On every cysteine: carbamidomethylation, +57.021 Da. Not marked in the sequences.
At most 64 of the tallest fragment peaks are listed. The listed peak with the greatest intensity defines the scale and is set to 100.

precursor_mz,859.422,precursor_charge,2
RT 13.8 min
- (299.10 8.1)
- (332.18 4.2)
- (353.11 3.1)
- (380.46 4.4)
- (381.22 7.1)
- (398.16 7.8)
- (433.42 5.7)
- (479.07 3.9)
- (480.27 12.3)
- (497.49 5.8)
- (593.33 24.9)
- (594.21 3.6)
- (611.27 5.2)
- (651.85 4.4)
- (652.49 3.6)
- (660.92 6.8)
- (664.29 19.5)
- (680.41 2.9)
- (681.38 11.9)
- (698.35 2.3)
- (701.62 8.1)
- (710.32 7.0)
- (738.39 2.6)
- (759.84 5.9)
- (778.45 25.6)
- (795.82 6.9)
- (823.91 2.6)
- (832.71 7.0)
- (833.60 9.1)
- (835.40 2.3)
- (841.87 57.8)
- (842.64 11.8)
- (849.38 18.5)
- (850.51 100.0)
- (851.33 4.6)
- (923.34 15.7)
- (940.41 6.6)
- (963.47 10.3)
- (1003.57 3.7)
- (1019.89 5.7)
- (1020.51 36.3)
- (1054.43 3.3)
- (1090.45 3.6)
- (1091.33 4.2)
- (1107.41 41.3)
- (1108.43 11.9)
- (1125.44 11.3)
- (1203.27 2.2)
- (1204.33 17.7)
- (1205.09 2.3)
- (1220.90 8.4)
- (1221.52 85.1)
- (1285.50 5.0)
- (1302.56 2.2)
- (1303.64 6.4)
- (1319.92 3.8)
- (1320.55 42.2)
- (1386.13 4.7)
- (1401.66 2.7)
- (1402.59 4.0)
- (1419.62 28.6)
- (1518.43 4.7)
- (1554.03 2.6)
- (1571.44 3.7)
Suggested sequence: QAVVVNSGNANACTGQK
Posterior probability: 0.99
Lower-ranked matches: none
Modified residues: only the fixed ones
Calculated mass: 1716.8213 Da
Intensity explained: 74%
Backbone bonds with an ion: 13 of 16
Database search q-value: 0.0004
Source protein: Arginine biosynthesis bifunctional protein ArgJ (argJ, A0ABY6HDT3)
Position in protein: 70-86
Protein's organism: Acetobacterium wieringae
Order not shown by the fragments: Q1-A2, G15-K17
Identified fragments:
299.10  b3
332.18  y3
381.22  b4-NH3
398.16  b4
433.42  y4
480.27  b5-NH3
593.33  y5 or b6-H2O
660.92  y13^2
664.29  y6
680.41  b7-H2O
681.38  b7-NH3
698.35  b7
710.32  y14^2
738.39  b8-NH3
759.84  y15^2
778.45  y7
849.38  y8
850.51  prec-H2O^2
923.34  b10-NH3
940.41  b10
963.47  y9
1020.51  y10
1054.43  b11
1090.45  y11-NH3
1107.41  y11
1108.43  y11 M+1
1125.44  b12
1221.52  y12
1285.50  b13
1302.56  y13-H2O
1303.64  y13-NH3
1320.55  y13
1401.66  y14-H2O
1402.59  y14-NH3
1419.62  y14

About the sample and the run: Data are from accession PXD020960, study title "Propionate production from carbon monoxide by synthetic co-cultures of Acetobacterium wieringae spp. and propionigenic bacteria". The study's record names Acetobacterium wieringae and Anaerotignum neopropionicum DSM 3847. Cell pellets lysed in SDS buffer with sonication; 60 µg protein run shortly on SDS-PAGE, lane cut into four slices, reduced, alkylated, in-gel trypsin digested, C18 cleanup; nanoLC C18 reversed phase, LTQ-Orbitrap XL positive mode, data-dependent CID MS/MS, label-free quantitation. Conditions of this sample: strain: Acetobacterium wieringae strain JM + Anaerotignum neopropionicum DSM 3847; material: cell pellet; treatment: carbon monoxide with 20 mM acetate; medium: basal medium with 1 mM formate, 0.1 g/L yeast extract, 20 mM acetate, CO/N2/CO2 (50:30:20) headspace; time: day 15; extract: SDS lysate, in-gel trypsin digest; fraction: gel slice 1. Proteolysis was carried out with trypsin. The method of fragmentation was CID. Expect fragment mass errors of up to 0.5 m/z.